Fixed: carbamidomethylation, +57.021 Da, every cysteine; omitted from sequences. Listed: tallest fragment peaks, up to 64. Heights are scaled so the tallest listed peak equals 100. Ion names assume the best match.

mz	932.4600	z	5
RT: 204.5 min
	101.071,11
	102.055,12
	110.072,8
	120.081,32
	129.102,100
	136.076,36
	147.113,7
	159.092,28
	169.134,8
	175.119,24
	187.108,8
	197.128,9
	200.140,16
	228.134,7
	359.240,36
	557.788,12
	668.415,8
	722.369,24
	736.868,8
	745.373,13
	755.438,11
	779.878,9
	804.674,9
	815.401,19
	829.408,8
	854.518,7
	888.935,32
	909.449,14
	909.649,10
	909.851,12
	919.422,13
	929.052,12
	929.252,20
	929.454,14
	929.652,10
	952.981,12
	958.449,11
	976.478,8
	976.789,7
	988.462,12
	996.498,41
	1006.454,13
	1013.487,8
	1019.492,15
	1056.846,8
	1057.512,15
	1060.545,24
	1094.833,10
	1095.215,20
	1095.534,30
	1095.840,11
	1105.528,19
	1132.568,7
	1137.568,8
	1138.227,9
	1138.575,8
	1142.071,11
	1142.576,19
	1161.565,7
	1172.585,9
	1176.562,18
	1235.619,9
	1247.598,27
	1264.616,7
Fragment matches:
- y1 +R, 175.119
- y3 +AL, 359.240
- y10 2+, 557.788
- y13 2+ +LSE, 722.369
- y14 2+ +D, 779.878
- y15 2+ +A, 815.401
- y16 2+ +F, 888.935
- y17 2+ +K, 952.981
- y18 2+ +S, 996.498
- y19 2+ +K, 1060.545
- y20 2+ +Y, 1142.071
- y25 3+, 976.478
- y27 3+ +LQ, 1056.846
- y29 3+ +KN, 1137.568
- b7, 919.422
- b8 +S, 1006.454
- b9 +V, 1105.528
- b10 +A, 1176.562
- b11 +A, 1247.598
- b13 2+ +KN, 745.373
- b13-NH3 2+, 736.868
- a2, 187.108
- AK internal, 200.140
- NL internal, 228.134
- Q immonium, 101.071
- E immonium, 102.055
- F immonium, 120.081
- Y immonium, 136.076
- W immonium, 159.092
- y20 2+ isotope, 1142.576
Leading candidate: DVRQQYESVAAKNLQEAEEWYKSKFADLSEAANRNNDALR selected as M+1 (0.90)
Mods: none
Formula: C200H310N60O69
Calculated mass: 4656.2593 Da
Share of listed intensity explained: 54%
Protein: Vimentin (VIM, P08670)
Residues: 271-310
Species: Homo sapiens
Precursor neutral mass: 4657.264 Da (M+1 peak)
Order taken from the database: D1-E7, K12-N13, L14-Q15, E16-W20, L28-E30, A31-D37, A38-L39

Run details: Organism: Homo sapiens. Experimental condition: material: peripheral blood mononuclear cells; treatment: inflammatory stimulation; extract: nuclear proteins; method: Q Exactive LC-MS/MS. The enzyme used for digestion was trypsin. The technique used to fragment the peptides was HCD.